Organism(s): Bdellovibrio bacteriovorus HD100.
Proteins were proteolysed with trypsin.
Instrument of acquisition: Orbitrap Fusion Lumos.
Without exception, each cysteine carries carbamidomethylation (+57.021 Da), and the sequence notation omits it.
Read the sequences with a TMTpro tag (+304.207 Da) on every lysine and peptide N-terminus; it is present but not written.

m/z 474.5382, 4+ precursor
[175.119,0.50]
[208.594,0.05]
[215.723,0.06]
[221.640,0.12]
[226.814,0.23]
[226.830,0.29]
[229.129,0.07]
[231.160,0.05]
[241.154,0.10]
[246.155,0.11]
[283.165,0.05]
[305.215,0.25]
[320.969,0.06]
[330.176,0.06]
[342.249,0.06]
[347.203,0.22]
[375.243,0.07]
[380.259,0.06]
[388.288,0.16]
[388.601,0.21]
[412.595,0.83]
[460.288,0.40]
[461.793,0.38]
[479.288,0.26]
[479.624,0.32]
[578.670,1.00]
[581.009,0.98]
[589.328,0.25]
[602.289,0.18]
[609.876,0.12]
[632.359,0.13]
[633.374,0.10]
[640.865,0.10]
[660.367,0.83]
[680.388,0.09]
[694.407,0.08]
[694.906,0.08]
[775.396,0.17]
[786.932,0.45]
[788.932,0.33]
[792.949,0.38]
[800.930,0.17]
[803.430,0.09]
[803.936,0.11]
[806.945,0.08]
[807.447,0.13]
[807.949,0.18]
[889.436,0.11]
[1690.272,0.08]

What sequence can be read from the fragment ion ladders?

Taking the precursor at m/z 474.5382 with its charge of 4+, we get a neutral mass of 1894.124 Da.

y series read C-terminus first; origin at water plus a proton (19.018):
y1 175.119: +156.101 = R
y2 246.155: +71.036 = A
y3 347.203: +101.048 = T
y4 460.288: +113.085 = L/I
y5 589.328: +129.040 = E
y6 660.367: +71.039 = A
y7 775.396: +115.029 = D
y8 889.436: +114.040 = N
From the last y ion up to MH+: 1005.69 = an unresolved gap

Result: <1005.69>NDAELTAR, incomplete where a mass is shown. Each L may be isoleucine.

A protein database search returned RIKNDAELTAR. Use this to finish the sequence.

1005.69: (tmtpro)-RIK(tmtpro), 1005.694 by calculation
Its calculated mass is 1894.125 Da, and the precursor gives 1894.124.

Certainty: 0.99
Fragment annotation:
- 175.119: y1
- 221.640: y4-H2O^2
- 229.129: y2-NH3
- 231.160: b1^2
- 246.155: y2
- 305.215: intact tag
- 330.176: y3-NH3
- 347.203: y3
- 412.595: b5^3
- 460.288: y4
- 479.288: b7^3
- 479.624: b7^3 iso1
- 589.328: y5
- 609.876: b5-NH3^2
- 660.367: y6
- 775.396: y7
- 889.436: y8